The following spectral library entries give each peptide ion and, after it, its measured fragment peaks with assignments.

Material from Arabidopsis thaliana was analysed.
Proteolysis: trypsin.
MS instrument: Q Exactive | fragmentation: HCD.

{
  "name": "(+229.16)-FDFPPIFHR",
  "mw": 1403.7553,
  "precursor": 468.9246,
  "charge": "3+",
  "msms": {"110.071": [5, "imm(H)"], "120.081": [25, "imm(F)"], "120.090": 1, "155.091": 1, "158.092": [2, "y1-NH3"], "173.455": 5, "175.119": [16, "y1"], "183.149": [4, "int. PI-CO"], "211.143": [3, "int. PI"], "230.170": [5, "whole tag"], "252.145": 4, "257.138": [3, "int. FH-CO"], "268.106": 2, "277.138": 1, "278.122": 1, "285.134": [6, "int. FH"], "295.150": [7, "y2-NH3"], "312.177": [6, "y2"], "335.193": [4, "y5^2+"], "349.240": [2, "a1"], "358.210": [1, "int. PIF"], "376.271": 2, "377.238": [6, "b1"], "383.720": [2, "y6^2+"], "394.261": 1, "399.213": 1, "420.280": 3, "426.209": 1, "442.219": [5, "y3-NH3"], "459.245": [20, "y3"], "467.272": 1, "491.262": 3, "492.265": [100, "b2"], "512.293": 1, "513.282": 1, "555.301": [1, "y4-NH3"], "572.329": [12, "y4"], "609.355": 2, "610.339": 2, "611.338": [19, "a3"], "638.329": 1, "639.333": [66, "b3"], "652.357": [6, "y5-NH3"], "669.382": [59, "y5"], "745.410": 1, "766.437": [4, "y6"]}
}
Estimated confidence: 0.99

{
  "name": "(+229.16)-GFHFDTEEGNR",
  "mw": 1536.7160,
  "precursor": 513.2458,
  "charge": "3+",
  "msms": {"120.081": [40, "imm(F)"], "158.092": [4, "y1-NH3"], "175.119": [13, "y1"], "203.103": [2, "int. TE-CO"], "213.087": [2, "int. TE-H2O"], "230.170": [6, "whole tag"], "231.098": [3, "int. TE"], "235.108": [3, "int. FD-CO"], "248.181": 2, "255.109": 3, "257.139": [2, "int. FH-CO"], "259.197": [2, "a1"], "263.102": [5, "int. FD"], "271.664": 2, "272.136": [4, "y2-NH3"], "272.165": 55, "285.134": [2, "int. FH"], "286.163": [35, "b3^2+"], "287.192": [16, "b1"], "312.129": 3, "328.115": 2, "329.156": [4, "y3-NH3"], "345.700": 4, "346.136": 2, "346.182": [22, "y3"], "359.696": [4, "b4^2+"], "376.275": 3, "400.161": [2, "int. HFD"], "406.265": [36, "a2"], "417.211": [37, "b5^2+"], "423.162": 2, "433.257": 4, "434.260": [100, "b2"], "457.217": [4, "y4-H2O"], "458.203": [3, "y4-NH3"], "458.729": [9, "b6-H2O^2+"], "467.734": [3, "b6^2+"], "475.226": [26, "y4"], "507.240": [2, "prec-H2O^3+"], "507.576": [4, "prec-H2O^3+ isotope"], "523.253": [2, "b7-H2O^2+"], "527.329": 2, "532.263": 2, "543.324": [27, "a3"], "552.739": [2, "y9^2+"], "570.317": 3, "571.319": [62, "b3"], "586.258": [6, "y5-H2O"], "587.253": 3, "604.269": [20, "y5"], "661.291": 5, "687.306": [3, "y6-H2O"], "688.297": [4, "y6-NH3"], "690.402": 2, "705.316": [49, "y6"], "718.387": [2, "b4"], "802.333": [8, "y7-H2O"], "820.344": [48, "y7"], "830.324": 2, "833.414": [3, "b5"], "866.486": 3, "867.489": 3, "949.403": [4, "y8-H2O"], "967.411": [19, "y8"]}
}
Estimated confidence: 0.99

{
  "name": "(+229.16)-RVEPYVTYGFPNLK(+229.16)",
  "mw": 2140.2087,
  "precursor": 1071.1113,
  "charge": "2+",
  "msms": {"119.009": 15, "119.020": 7, "119.065": 17, "119.076": 10, "173.455": 33, "230.170": [76, "whole tag"], "344.249": 11, "369.242": 10, "374.215": 7, "376.275": [55, "y1"], "386.269": [20, "b1"], "387.193": 7, "485.332": [9, "b2"], "489.357": [19, "y2"], "569.356": 9, "586.383": [16, "a3"], "597.354": [18, "b3-NH3"], "614.379": [50, "b3"], "648.357": 7, "659.876": 7, "700.453": [100, "y4"], "707.878": 9, "721.382": [10, "b10^2+"], "803.439": 65, "826.932": [9, "b12^2+"], "847.520": [12, "y5"], "904.551": [19, "y6"], "929.541": 7, "945.567": 12, "974.552": 9, "983.541": 7, "984.045": 11, "992.539": 10, "993.053": 11, "1017.492": 12, "1039.602": 8, "1040.596": 10, "1048.606": 11, "1053.584": 7, "1057.583": [7, "b7-NH3"], "1062.106": [18, "prec-H2O^2+"], "1062.600": [98, "prec-NH3^2+"], "1067.603": [18, "y7"], "1074.624": 9, "1125.634": 11, "1168.645": [18, "y8"], "1207.049": 7, "1209.689": 10, "1220.653": [7, "b8-NH3"], "1267.708": [8, "y9"], "1294.693": [14, "b9"], "1413.770": [35, "y10-NH3"], "1441.760": [29, "b10"], "1527.830": [21, "y11"], "1605.879": 21, "1653.832": 8, "1737.925": [10, "y13-H2O"], "1755.956": [7, "y13"], "1765.928": [8, "b13"], "1783.986": 9, "1923.647": 7, "1926.127": 7, "1967.073": 7, "1984.095": 9}
}
Estimated confidence: 0.99

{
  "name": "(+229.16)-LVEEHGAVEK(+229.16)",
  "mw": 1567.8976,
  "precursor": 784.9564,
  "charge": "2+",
  "msms": {"110.071": [4, "imm(H)"], "155.125": 4, "156.122": 4, "173.149": 4, "173.444": 4, "173.464": 3, "175.155": 4, "188.159": 5, "230.170": [100, "whole tag"], "315.258": [27, "a1"], "342.254": 5, "343.253": [69, "b1"], "376.275": [43, "y1"], "414.327": [5, "a2"], "435.257": [9, "y6^2+"], "442.323": [42, "b2"], "447.748": [6, "b6^2+"], "483.267": [5, "b7^2+"], "494.238": 3, "505.318": [40, "y2"], "543.366": [9, "a3"], "564.300": [3, "y8^2+"], "571.366": [56, "b3"], "604.387": [25, "y3"], "613.832": [11, "y9^2+"], "623.278": 6, "672.416": [18, "a4"], "675.422": [24, "y4"], "699.398": 5, "700.408": [71, "b4"], "706.394": 9, "706.894": 10, "731.437": 4, "732.445": [96, "y5"], "752.918": 7, "762.451": 3, "775.952": [26, "prec-H2O^2+"], "776.945": 4, "809.471": [20, "a5"], "810.464": 6, "837.467": [40, "b5"], "868.505": 5, "869.504": [70, "y6"], "894.489": [25, "b6"], "937.522": 7, "965.528": [32, "b7"], "980.528": [9, "y7-H2O"], "998.548": [33, "y7"], "1036.590": 7, "1064.590": [27, "b8"], "1109.583": [7, "y8-H2O"], "1110.571": [4, "y8-NH3"], "1127.591": [40, "y8"], "1193.636": [24, "b9"], "1211.660": 12, "1226.655": [35, "y9"], "1339.744": 20, "1393.765": 9, "1394.754": 13, "1396.769": 10, "1410.778": 37, "1411.780": 76, "1412.780": 78, "1414.785": 72}
}
Estimated confidence: 0.99